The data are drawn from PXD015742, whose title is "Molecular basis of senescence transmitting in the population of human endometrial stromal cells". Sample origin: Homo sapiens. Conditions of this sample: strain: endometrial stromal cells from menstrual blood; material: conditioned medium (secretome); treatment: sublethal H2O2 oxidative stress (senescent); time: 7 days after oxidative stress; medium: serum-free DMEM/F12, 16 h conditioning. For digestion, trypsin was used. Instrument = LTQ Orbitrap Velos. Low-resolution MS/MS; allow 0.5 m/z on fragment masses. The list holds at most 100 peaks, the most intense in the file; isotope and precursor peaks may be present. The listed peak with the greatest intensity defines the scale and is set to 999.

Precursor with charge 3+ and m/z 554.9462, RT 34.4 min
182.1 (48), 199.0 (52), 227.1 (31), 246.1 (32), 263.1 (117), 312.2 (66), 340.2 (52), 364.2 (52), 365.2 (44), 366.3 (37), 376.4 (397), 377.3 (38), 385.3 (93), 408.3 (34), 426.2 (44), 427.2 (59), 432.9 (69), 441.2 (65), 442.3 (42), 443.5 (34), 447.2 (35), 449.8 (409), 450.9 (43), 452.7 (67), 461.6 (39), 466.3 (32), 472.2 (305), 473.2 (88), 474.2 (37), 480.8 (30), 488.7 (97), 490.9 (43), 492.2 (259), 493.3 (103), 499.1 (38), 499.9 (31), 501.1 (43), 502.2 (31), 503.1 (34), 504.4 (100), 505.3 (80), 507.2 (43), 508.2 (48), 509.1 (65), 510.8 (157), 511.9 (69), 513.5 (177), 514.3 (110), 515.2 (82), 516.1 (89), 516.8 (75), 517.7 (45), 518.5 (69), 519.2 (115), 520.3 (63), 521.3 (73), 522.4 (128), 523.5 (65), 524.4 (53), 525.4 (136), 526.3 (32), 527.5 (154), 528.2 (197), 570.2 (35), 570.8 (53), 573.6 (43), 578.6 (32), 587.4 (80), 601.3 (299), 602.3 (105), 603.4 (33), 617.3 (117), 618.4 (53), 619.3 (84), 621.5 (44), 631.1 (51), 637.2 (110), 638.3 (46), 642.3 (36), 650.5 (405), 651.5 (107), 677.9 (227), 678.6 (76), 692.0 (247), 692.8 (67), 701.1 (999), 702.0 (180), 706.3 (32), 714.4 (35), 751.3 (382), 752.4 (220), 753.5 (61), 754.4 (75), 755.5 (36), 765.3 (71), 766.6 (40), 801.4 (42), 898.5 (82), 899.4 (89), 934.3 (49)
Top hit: DM(+15.99)TC(+57.02)LKPSIESPLR
Certainty: secure, 99%
Modifications: oxidation on M2 and carbamidomethylation on C4
Molecular formula: C69H119N19O24S2
Matched intensity: 37%
Source protein: Matrix-remodeling-associated protein 5 (MXRA5, Q9NR99)
Taxon: Homo sapiens
Residues the ladder does not order: D1-M2, C4-L5, P12-R14
Interpreted peaks:
- b2, 263.1
- b3, 364.2
- y3, 385.3
- y8(2+), 449.8
- y4, 472.2
- y4+i, 473.2
- y9(2+), 514.3
- b10-H2O(2+), 587.4
- y5, 601.3
- y5+i, 602.3
- b5-H2O, 619.3
- b5, 637.2
- b5+i, 638.3
- y11(2+), 650.5
- y12-H2O(2+), 692.0
- y12(2+), 701.1
- y6, 714.4
- b6, 765.3
- y7, 801.4
- y8, 898.5